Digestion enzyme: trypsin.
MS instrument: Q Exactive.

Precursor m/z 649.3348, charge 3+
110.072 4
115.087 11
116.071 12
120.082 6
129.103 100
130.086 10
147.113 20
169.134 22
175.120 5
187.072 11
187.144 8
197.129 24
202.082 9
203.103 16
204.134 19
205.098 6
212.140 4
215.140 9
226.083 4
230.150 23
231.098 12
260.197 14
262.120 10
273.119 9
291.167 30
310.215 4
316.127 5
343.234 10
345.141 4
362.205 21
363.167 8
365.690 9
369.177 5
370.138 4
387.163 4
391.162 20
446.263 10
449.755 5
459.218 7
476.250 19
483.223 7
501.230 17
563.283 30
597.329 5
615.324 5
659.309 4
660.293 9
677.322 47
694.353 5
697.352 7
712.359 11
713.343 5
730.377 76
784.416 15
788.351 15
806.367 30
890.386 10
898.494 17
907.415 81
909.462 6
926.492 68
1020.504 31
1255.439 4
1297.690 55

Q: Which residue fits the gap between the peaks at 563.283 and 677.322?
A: That is a gap of 114.039, so it matches asparagine (N) (residue mass 114.043).

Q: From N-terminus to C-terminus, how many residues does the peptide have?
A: 19 residues.

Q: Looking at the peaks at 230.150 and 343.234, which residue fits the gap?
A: Spacing 113.084 -> leucine or isoleucine (L/I), residue mass 113.084.

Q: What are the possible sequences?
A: TKIGNTDPVITENSNASGK [0.99]

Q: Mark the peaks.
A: y1-H2O+ 129.103, y1-NH3+ 130.086, y1+ 147.113, PV-CO internal 169.134, IT-CO internal 187.144, PV internal 197.129, NS internal 202.082, TE-CO internal 203.103, y2+ 204.134, b2-H2O+ 212.140, IT internal 215.140, b2+ 230.150, TE internal 231.098, GNT internal 273.119, y3+ 291.167, PVI internal 310.215, NSN internal 316.127, b3+ 343.234, TEN internal 345.141, y4+ 362.205, b7++ 365.690, NSNA internal 387.163, y5-NH3+ 459.218, y5+ 476.250, y6+ 563.283, b6-H2O+ 597.329, y7-H2O+ 659.309, y7-NH3+ 660.293, y7+ 677.322, b7-H2O+ 712.359, b7-NH3+ 713.343, b7+ 730.377, y8-H2O+ 788.351, y8+ 806.367, y9-NH3+ 890.386, y9+ 907.415, b9-NH3+ 909.462, b9+ 926.492, y10+ 1020.504

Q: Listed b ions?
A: b2, b3, b7 and b9.

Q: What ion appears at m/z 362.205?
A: What appears at m/z 362.205 is y4+, namely the last 4 residues (ASGK), charge 1+.

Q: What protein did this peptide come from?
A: Outer membrane protein beta-barrel domain-containing protein (HMPREF9195_01351, A0AA87NQJ1, Treponema medium), residues 197 to 215.